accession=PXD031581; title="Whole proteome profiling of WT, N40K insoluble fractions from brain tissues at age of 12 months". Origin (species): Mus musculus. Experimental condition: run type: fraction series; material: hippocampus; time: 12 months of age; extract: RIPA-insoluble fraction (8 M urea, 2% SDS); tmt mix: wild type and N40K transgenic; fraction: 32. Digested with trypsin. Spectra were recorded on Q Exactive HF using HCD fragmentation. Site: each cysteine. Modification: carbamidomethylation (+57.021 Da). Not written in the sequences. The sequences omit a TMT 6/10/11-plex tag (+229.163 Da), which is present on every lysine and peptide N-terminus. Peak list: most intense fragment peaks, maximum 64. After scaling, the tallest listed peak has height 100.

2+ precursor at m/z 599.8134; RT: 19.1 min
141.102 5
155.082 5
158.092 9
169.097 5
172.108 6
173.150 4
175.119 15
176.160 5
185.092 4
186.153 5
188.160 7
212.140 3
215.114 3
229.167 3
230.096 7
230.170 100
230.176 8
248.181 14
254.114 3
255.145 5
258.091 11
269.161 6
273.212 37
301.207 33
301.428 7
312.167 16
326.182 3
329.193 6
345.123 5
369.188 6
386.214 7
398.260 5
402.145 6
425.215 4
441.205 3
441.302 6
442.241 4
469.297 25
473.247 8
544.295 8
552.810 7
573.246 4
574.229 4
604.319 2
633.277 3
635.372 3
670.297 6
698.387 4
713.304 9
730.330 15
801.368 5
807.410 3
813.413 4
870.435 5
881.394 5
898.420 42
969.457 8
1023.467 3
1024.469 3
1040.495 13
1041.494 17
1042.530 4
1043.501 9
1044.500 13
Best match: APAPCSGPGR
Assignment confidence: 99%
PTMs: only the fixed ones; Chemical formula: C47[13C]4H84N15[15N]O15S; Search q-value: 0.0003; From protein: Adhesion G protein-coupled receptor B1 (Adgrb1, Q3UHD1); Organism: Mus musculus; Observed mass: 1197.612 Da
Identified fragments: 230.170 (tag ion), 898.420 (y9), 273.212 (a1), 301.207 (b1), 469.297 (b3), 312.167 (y3-NH3), 175.119 (y1), 730.330 (y7), 258.091 (PC internal), 713.304 (y7-NH3), 158.092 (y1-NH3), 473.247 (y5), 386.214 (y4), 230.096 (PC-CO internal), 441.302 (a3), 329.193 (y3), 369.188 (y4-NH3), 402.145 (PCSG internal), 141.102 (PA-CO internal), 155.082 (GP internal), 345.123 (PCS internal), 169.097 (PA internal), 881.394 (y9-NH3), 398.260 (b2), 870.435 (b7), 801.368 (y8), 813.413 (b6), 441.205 (y9-NH3^2), 215.114 (y2-NH3), 633.277 (y6)